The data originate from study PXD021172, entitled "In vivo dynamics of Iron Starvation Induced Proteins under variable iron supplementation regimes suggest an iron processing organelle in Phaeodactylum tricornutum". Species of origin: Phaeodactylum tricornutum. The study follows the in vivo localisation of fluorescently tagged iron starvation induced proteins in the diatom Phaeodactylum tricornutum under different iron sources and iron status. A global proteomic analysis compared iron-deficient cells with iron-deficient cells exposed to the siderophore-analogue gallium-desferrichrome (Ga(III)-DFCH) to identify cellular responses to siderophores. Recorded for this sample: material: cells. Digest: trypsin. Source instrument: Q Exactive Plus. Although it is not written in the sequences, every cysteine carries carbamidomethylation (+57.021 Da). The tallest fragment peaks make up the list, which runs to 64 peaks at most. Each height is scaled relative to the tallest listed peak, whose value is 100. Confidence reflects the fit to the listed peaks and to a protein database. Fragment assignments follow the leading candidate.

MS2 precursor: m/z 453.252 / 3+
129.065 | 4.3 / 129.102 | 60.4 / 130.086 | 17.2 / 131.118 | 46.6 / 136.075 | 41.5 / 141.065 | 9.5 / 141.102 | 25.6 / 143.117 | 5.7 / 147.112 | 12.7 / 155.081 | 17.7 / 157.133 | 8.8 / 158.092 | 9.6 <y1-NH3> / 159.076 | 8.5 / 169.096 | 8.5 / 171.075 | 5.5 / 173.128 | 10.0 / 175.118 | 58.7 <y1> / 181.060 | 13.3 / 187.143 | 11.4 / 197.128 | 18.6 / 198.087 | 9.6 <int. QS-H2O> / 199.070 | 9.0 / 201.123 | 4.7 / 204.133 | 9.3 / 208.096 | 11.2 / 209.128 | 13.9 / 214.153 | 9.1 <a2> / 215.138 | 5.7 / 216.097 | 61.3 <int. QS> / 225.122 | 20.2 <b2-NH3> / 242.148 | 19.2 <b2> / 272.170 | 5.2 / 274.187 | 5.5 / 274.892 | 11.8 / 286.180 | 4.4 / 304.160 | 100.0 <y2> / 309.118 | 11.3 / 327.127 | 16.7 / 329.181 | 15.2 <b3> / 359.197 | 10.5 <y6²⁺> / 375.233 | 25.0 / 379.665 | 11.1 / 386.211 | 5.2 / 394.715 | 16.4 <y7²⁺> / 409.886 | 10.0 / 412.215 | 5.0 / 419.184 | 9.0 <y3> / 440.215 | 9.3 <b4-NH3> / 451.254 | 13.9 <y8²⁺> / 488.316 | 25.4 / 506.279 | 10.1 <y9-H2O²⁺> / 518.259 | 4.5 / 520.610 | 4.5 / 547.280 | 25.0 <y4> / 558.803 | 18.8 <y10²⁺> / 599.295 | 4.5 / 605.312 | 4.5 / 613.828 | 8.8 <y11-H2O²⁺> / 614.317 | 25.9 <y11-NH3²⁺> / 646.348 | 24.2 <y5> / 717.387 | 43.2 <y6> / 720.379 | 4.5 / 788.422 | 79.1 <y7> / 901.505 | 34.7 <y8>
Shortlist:
1) LQSQIAAVKDER (0.99)
Molecular formula: C57H100N18O20
Bond coverage: 10 of 11
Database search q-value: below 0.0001
Protein: Uncharacterized protein (PTTT1_LOCUS1692, A0A8J9S1I7)
Protein's organism: Phaeodactylum tricornutum
Measured neutral mass: 1356.734 Da
Order not fixed by the main ion series: L1-Q2